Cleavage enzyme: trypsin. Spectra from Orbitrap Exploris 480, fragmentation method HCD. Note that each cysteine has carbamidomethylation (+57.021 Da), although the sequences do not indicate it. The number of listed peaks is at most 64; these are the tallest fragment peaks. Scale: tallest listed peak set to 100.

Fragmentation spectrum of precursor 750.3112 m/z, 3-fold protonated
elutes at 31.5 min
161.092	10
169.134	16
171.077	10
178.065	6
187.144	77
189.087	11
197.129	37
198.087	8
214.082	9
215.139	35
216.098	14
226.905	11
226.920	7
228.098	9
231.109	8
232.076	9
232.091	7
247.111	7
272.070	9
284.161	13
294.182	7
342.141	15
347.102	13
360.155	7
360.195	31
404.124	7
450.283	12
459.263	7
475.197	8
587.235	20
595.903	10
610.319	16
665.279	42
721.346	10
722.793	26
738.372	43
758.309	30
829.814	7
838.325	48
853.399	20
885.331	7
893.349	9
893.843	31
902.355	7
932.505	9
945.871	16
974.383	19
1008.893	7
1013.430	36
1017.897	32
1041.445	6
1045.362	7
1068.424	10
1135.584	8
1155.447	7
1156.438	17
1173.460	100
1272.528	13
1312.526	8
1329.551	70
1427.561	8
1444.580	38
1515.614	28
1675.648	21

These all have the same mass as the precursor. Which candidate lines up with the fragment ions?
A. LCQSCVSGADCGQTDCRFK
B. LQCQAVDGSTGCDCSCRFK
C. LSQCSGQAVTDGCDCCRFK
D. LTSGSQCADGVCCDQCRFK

Candidate D, LTSGSQCADGVCCDQCRFK. Match counts for b and y ions: 4 for A, 4 for B, 4 for C and 23 for D.

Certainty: 0.99
Peak annotations:
294.182,y2
450.283,y3
610.319,y4
738.372,y5
853.399,y6
1013.430,y7
1173.460,y8
587.235,y8^2
1272.528,y9
1329.551,y10
665.279,y10^2
1444.580,y11
722.793,y11^2
1515.614,y12
758.309,y12^2
1675.648,y13
838.325,y13^2
902.355,y14^2
945.871,y15^2
974.383,y16^2
1017.897,y17^2
1068.424,y18^2
215.139,b2
721.346,y5-NH3
1155.447,y8-H2O
1156.438,y8-NH3
1312.526,y10-NH3
1427.561,y11-NH3
829.814,y13-NH3^2
893.349,y14-H2O^2
893.843,y14-NH3^2
1008.893,y17-H2O^2
197.129,b2-H2O
284.161,b3-H2O
187.144,a2
161.092,TS-CO internal
171.077,TS-H2O internal
189.087,TS internal
198.087,SQ-H2O internal
214.082,SGS-H2O internal
216.098,SQ internal
232.076,CA internal
232.091,SGS internal
347.102,CAD internal
360.155,SGSQ internal
404.124,CDQ internal